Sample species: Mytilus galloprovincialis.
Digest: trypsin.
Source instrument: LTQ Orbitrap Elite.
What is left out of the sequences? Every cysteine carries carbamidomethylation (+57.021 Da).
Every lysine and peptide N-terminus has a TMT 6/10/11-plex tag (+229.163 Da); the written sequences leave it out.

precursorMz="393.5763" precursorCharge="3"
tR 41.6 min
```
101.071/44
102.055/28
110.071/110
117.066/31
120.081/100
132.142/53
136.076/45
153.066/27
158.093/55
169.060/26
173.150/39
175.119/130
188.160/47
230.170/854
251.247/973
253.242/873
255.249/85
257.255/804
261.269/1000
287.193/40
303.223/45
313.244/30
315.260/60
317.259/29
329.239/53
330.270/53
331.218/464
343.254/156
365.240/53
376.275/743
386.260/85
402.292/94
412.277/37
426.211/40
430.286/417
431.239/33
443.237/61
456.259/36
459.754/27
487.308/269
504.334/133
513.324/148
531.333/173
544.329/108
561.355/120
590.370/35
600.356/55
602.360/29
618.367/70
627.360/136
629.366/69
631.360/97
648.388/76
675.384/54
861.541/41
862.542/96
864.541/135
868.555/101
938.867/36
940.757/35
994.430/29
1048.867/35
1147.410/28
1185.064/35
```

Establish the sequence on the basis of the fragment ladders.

Precursor: m/z 393.5763; charge: 3+; neutral mass: 1177.707 Da.

For the y series, read from the C-terminus and start from water plus a proton (19.018):
y1 376.275: +357.257 = K(+229.16)
y2 504.334: +128.059 = Q
y3 561.355: +57.021 = G
y4 648.388: +87.033 = S
Final y -> MH+: 530.33 = a stretch of undetermined residues

Here is the b series, read from the N-terminus and starting from a proton (1.007):
b1 331.218: +330.211 = T with the terminal +229.16
b2 430.286: +99.068 = V
b3 531.333: +101.047 = T
b4 618.367: +87.034 = S
b5 675.384: +57.017 = G
From the last b ion to the whole peptide (MH+ - H2O): 485.32 = possibly K(+229.16) + Q (order not shown)

For the matched peptide, TVTSGQK, the calculated mass is 1177.707 Da.

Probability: 99%
Fragment matches: 230.17 -> tag ion | 376.28 -> y1 | 331.22 -> b1 | 430.29 -> b2 | 487.31 -> y2-NH3 | 531.33 -> b3 | 513.32 -> b3-H2O | 504.33 -> y2 | 561.36 -> y3 | 544.33 -> y3-NH3 | 631.36 -> y4-NH3 | 402.29 -> a2 | 648.39 -> y4 | 618.37 -> b4 | 600.36 -> b4-H2O | 675.38 -> b5 | 303.22 -> a1 | 101.07 -> immonium Q | 412.28 -> b2-H2O | 590.37 -> a4